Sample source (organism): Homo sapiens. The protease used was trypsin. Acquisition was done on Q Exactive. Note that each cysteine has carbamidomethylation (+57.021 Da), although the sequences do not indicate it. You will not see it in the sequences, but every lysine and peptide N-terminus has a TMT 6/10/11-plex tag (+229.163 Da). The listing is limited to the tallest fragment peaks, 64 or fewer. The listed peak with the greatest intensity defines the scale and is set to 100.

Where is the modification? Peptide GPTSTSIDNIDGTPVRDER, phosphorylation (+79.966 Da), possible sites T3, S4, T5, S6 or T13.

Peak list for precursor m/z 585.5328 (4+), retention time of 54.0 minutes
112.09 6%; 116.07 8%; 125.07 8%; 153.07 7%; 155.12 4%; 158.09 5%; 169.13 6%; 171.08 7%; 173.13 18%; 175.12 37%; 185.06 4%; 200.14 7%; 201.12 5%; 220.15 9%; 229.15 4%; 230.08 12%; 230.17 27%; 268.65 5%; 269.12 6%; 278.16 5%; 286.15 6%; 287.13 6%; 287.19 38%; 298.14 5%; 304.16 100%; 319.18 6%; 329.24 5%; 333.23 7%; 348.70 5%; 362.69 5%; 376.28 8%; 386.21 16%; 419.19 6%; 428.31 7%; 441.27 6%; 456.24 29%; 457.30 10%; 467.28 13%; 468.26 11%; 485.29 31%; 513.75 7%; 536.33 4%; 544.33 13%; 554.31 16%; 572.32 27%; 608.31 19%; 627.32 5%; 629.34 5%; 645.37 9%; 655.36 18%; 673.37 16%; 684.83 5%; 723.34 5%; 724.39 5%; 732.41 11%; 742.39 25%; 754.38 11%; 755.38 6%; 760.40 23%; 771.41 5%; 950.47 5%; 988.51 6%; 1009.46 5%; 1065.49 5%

Looking at b6+ at 760.40 and b8+ at 988.51, the match is with T13, not with S6. Checked against b5+ at 673.37, b6+ at 760.40 and b8+ at 988.51: T13 fits, no fit for T5. b4+ at 572.32, b5+ at 673.37 and b6+ at 760.40 can be explained by T13 but not by S4. Position of the modification: T13. Written out: GPTSTSIDNIDGT[Phospho]PVRDER.

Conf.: very strong, 99%
Annotated peaks:
304.16  y2+
287.19  b1+
175.12  y1+
485.29  b3+
456.24  y8-H3PO4++
230.17  cleaved tag
572.32  b4+
742.39  b6-H2O+
760.40  b6+
173.13  int. SI-CO
655.36  b5-H2O+
554.31  b4-H2O+
673.37  b5+
386.21  y6++
467.28  b3-H2O+
544.33  a4+
230.08  int. DN
754.38  y6-NH3+
468.26  int. PVRD
732.41  a6+
457.30  a3+
645.37  a5+
513.75  y9-H3PO4++
112.09  imm. R-NH3
286.15  y2-H2O+
287.13  y2-NH3+
988.51  b8+
419.19  y3+
627.32  y11-H3PO4++
201.12  int. SI
684.83  y12-H3PO4++
771.41  y6+
158.09  y1-NH3+